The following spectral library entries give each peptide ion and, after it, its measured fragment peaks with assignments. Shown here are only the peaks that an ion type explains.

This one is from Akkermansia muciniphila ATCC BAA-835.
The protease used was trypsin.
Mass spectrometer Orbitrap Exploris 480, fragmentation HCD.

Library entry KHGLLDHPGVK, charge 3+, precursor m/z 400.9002
Masse 110.071 Int. 100 "imm H"
Masse 129.102 Int. 57 "y(1)-H2O"
Masse 130.086 Int. 18 "y(1)-NH3"
Masse 147.113 Int. 20 "y(1)"
Masse 200.631 Int. 12 "y(4)++"
Masse 254.150 Int. 12 "internal-PGV"
Masse 303.202 Int. 11 "y(3)"
Masse 358.201 Int. 24 "y(10)+++"
Masse 383.219 Int. 11 "y(7)++"
Masse 449.749 Int. 14 "b(8)++"
Masse 468.268 Int. 12 "y(9)++"
Masse 527.793 Int. 12 "b(10)++"
Masse 536.798 Int. 36 "y(10)++"
Masse 664.375 Int. 11 "b(6)"
Masse 765.425 Int. 15 "y(7)"
Masse 935.529 Int. 10 "y(9)"
Confidence: 99%

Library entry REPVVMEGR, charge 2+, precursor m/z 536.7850
Masse 104.053 Int. 62 "imm M"
Masse 112.087 Int. 13 "imm R-NH3"
Masse 175.119 Int. 32 "y(1)"
Masse 232.141 Int. 49 "y(2)"
Masse 286.150 Int. 17 "b(2)"
Masse 528.271 Int. 100 "parent-NH3++"
Masse 581.340 Int. 15 "b(5)"
Masse 712.376 Int. 16 "b(6)"
Masse 787.413 Int. 62 "y(7)"
Masse 813.433 Int. 16 "a(7)"
Masse 841.424 Int. 46 "b(7)"
Masse 898.452 Int. 22 "b(8)"
Masse 916.460 Int. 33 "y(8)"
Confidence: 99%